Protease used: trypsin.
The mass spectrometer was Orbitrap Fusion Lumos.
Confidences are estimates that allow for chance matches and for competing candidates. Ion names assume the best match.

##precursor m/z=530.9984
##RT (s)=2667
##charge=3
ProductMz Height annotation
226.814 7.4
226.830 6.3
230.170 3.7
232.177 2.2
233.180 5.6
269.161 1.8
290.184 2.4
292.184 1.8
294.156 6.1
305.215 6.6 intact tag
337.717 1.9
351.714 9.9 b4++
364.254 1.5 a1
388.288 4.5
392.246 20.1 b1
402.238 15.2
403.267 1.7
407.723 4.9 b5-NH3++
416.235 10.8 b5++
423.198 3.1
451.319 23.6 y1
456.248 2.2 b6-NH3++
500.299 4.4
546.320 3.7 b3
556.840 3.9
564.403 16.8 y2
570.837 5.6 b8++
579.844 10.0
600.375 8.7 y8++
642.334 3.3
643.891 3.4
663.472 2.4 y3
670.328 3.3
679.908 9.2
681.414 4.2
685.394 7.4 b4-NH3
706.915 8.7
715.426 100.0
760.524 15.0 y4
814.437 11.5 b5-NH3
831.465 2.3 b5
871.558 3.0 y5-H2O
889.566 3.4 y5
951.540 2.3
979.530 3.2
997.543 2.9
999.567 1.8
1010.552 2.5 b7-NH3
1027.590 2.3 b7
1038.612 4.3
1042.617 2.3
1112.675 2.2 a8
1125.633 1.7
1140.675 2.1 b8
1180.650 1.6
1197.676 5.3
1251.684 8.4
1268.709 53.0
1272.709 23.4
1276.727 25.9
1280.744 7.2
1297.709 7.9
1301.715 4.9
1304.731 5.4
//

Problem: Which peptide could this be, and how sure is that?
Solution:
#1 [TMTpro]-SPGREPVIK[TMTpro] (prob. 99%)

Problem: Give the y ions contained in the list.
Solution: y1, y2, y3, y4, y5 and y8.

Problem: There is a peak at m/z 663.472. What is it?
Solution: m/z 663.472 is labelled y3, which refers to the last 3 residues (VIK), charge 1+.

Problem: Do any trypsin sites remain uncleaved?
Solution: missed=1; after R4.

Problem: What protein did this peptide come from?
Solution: Endonuclease/exonuclease/phosphatase domain-containing protein (Bd3586, Q6MHG0), residues 133 to 141.